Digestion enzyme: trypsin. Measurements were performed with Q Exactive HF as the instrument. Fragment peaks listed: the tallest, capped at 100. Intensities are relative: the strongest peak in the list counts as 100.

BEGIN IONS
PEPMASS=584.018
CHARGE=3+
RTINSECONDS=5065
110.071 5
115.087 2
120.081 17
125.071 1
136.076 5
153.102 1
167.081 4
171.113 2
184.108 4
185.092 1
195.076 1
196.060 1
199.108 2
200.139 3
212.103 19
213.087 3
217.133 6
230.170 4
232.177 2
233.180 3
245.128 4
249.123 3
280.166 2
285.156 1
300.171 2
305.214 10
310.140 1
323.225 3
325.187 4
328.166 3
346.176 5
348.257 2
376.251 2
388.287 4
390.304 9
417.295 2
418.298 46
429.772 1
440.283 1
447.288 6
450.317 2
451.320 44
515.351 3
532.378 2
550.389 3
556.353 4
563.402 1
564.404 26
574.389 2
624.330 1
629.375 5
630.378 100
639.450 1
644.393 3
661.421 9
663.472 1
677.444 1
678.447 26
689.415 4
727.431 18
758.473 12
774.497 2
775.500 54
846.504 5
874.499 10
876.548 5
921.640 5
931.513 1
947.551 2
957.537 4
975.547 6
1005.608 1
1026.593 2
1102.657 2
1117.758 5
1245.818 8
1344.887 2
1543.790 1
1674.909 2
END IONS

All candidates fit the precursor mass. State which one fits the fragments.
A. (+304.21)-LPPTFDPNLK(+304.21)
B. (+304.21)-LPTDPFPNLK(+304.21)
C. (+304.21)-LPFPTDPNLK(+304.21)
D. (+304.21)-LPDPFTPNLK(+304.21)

D
Count of matched b and y ions: 7 for A, 7 for B, 7 for C and 11 for D.

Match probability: 99%
Peak annotations: 120.081 -> immonium F, 171.113 -> internal TP-28, 184.108 -> internal PN-28, 185.092 -> internal PD-28, 199.108 -> internal TP, 212.103 -> internal PN, 213.087 -> internal PD, 217.133 -> internal PF-28, 245.128 -> internal PF, 249.123 -> internal FT, 305.214 -> whole tag, 310.140 -> internal PDP, 325.187 -> internal PNL, 328.166 -> internal PFT-18, 346.176 -> internal PFT, 390.304 -> a1, 418.298 -> b1, 429.772 -> y5-18^2, 451.320 -> y1, 515.351 -> b2, 564.404 -> y2, 630.378 -> b3, 661.421 -> y3-17, 678.447 -> y3, 727.431 -> b4, 758.473 -> y4-17, 775.500 -> y4, 846.504 -> a5, 874.499 -> b5, 876.548 -> y5, 947.551 -> a6, 957.537 -> b6-18, 975.547 -> b6, 1005.608 -> y6-18, 1102.657 -> y7-18